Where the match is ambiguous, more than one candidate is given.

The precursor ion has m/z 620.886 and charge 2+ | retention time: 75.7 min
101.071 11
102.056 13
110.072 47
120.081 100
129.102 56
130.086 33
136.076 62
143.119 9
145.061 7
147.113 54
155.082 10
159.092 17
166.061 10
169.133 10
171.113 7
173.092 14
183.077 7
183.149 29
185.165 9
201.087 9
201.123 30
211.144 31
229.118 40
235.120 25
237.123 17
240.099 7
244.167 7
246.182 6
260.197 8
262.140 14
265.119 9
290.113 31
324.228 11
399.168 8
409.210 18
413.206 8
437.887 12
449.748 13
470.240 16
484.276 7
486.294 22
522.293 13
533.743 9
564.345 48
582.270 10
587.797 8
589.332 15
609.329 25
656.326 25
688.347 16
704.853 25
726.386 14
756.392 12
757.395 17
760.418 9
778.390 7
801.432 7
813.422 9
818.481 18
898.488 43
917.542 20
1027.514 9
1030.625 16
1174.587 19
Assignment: LPLVSLRISDK
Probability correct: 99%
Elemental formula: C56H101N15O16; Monoisotopic mass: 1239.7551 Da; Matched intensity: 26%; Bonds covered: 6 of 10; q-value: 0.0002; Protein: Intermembrane lipid transfer protein VPS13A (Vps13a, Q5H8C4); Taxon: Mus musculus
Annotated peaks:
147.113 → y1
262.140 → y2
818.481 → y7
917.542 → y8
1030.625 → y9
564.345 → y10^2
211.144 → b2
324.228 → b3
129.102 → y1-H2O
130.086 → y1-NH3
183.149 → a2
Apparently also in the isolation window: EVIPISDPELK (2+), giving b2 229.118, y2 260.197, y4 486.294, y6 688.347, y7 801.432, y8 898.488

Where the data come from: The sample material stems from Mus musculus. Sample conditions: strain: C57BL/10J; extract: SDS lysate, MED FASP LysC and trypsin digest. Cleavage enzyme: trypsin. These are HCD spectra acquired on Q Exactive HF.